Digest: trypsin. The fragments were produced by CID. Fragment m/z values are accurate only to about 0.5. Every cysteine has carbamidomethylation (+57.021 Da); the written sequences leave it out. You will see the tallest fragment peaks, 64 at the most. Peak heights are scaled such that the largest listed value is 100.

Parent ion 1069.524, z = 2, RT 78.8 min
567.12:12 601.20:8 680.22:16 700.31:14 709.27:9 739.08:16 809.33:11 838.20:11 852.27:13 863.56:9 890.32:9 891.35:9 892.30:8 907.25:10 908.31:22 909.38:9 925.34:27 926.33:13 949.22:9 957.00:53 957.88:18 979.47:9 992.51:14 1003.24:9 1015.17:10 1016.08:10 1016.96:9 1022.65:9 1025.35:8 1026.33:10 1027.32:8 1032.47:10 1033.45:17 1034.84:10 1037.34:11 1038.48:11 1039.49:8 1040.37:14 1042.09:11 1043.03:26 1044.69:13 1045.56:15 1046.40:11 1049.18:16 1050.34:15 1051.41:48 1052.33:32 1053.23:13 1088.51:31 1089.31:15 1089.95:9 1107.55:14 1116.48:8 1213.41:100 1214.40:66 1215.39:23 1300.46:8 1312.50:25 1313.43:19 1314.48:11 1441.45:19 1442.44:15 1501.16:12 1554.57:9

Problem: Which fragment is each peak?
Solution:
852.27: y7
1015.17: y8
1116.48: y9
1213.41: y10
1312.50: y11
1441.45: y12
1554.57: y13
957.00: y16 2+
992.51: y17 2+
925.34: b9
601.20: y5-NH3
567.12: b6-NH3
680.22: b7-NH3
809.33: b8-NH3
907.25: b9-H2O
908.31: b9-NH3 or y15 2+
926.33: b9 M+1
1214.40: y10 M+1
1313.43: y11 M+1
1442.44: y12 M+1

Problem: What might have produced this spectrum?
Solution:
- GPAPFNLEVPTYSFLEDNK: 0.99

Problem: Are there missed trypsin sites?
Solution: It has none.